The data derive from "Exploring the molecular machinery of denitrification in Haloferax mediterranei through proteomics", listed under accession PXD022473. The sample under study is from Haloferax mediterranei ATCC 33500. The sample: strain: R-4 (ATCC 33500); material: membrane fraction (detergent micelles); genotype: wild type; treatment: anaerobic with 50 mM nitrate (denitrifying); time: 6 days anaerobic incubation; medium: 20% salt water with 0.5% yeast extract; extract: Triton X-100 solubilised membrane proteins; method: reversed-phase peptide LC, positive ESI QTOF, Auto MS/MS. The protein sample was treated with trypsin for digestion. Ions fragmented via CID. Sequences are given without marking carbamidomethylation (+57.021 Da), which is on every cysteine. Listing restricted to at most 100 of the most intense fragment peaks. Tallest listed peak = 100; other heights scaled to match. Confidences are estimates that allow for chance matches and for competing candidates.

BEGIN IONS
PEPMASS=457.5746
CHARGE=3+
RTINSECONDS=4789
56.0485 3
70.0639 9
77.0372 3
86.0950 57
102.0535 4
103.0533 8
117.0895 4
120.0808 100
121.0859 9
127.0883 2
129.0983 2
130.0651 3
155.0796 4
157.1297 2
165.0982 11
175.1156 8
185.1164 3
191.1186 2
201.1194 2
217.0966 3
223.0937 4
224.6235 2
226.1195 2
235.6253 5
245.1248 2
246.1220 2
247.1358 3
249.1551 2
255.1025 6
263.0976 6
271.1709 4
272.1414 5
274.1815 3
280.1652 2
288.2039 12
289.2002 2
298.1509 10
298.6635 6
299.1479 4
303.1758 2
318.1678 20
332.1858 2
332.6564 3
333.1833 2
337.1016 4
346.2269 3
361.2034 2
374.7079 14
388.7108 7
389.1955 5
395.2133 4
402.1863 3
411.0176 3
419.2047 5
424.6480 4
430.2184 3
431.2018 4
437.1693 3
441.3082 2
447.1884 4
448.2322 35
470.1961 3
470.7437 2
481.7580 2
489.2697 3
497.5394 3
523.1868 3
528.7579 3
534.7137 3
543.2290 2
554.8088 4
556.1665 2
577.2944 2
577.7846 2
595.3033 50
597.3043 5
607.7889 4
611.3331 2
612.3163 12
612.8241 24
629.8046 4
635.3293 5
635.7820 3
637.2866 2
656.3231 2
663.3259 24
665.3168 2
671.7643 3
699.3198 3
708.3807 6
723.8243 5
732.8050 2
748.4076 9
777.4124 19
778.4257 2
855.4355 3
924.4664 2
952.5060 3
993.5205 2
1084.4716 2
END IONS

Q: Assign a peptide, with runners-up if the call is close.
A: FDRPFLFCIR
Chance of being right: 0.99

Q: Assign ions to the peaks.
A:
| m/z | ion |
|---|---|
| 175.1156 | y1 |
| 288.2039 | y2 |
| 448.2322 | y3 |
| 224.6235 | y3²⁺ |
| 595.3033 | y4 |
| 298.1509 | y4²⁺ |
| 708.3807 | y5 |
| 952.5060 | y7 |
| 554.8088 | y8²⁺ |
| 612.3163 | y9²⁺ |
| 263.0976 | b2 |
| 419.2047 | b3 |
| 663.3259 | b5 |
| 388.7108 | b6²⁺ |
| 431.2018 | y3-NH3 |
| 577.2944 | y4-H2O |
| 635.3293 | a5 |
| 70.0639 | immonium P |
| 86.0950 | immonium L/I |
| 120.0808 | immonium F |
| 121.0859 | immonium F M+1 |

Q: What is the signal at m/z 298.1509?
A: The m/z 298.1509 peak is y4²⁺, meaning the last 4 residues (FCIR), charge 2+.